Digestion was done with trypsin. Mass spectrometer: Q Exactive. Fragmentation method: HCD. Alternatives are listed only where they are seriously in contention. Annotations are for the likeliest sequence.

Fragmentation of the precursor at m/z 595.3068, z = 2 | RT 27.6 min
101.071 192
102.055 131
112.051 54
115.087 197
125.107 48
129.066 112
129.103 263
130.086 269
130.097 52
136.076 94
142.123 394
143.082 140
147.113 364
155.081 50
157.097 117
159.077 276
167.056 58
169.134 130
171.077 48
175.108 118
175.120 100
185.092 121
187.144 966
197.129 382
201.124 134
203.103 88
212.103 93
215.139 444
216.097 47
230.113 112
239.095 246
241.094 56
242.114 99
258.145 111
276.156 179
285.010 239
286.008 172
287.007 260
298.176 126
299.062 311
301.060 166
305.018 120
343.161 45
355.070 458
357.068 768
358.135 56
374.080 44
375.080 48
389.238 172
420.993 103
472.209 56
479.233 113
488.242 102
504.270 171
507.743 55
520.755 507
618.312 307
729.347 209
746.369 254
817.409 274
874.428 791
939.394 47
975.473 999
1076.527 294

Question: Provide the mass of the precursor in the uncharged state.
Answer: Subtract 1.00728 from the m/z and multiply the result by 2: 1188.599 Da.

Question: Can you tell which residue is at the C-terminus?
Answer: Lysine, written K.

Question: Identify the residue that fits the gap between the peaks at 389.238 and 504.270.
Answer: For a gap of 115.032, the match is aspartate (D), with residue mass 115.027.

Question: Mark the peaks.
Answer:
147.113	y1 +K
276.156	y2 +E
389.238	y3 +L
504.270	y4 +D
618.312	y5 +N
746.369	y6 +Q
817.409	y7 +A
874.428	y8 +G
975.473	y9 +T
488.242	y9 2+
1076.527	y10 +T
215.139	b2 +IT
129.103	y1-H2O
130.086	y1-NH3
258.145	y2-H2O
729.347	y6-NH3
479.233	y9-H2O 2+
197.129	b2-H2O
298.176	b3-H2O
187.144	a2
129.066	internal GA
159.077	internal TG
175.108	internal TT-CO
185.092	internal TT-H2O
203.103	internal TT
212.103	internal TGA-H2O
230.113	internal TGA
343.161	internal NDL
358.135	internal QND
101.071	imm. Q
102.055	imm. E

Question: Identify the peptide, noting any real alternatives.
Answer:
#1 ITTGAQNDLEK, probability 99%

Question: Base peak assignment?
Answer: Peak m/z 975.473 -> y9: the last 9 residues (TGAQNDLEK), charge 1+.

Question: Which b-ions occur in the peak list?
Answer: b2.

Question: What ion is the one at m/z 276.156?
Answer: m/z 276.156 is y2: the last 2 residues (EK), charge 1+.

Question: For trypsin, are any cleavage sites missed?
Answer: No, none.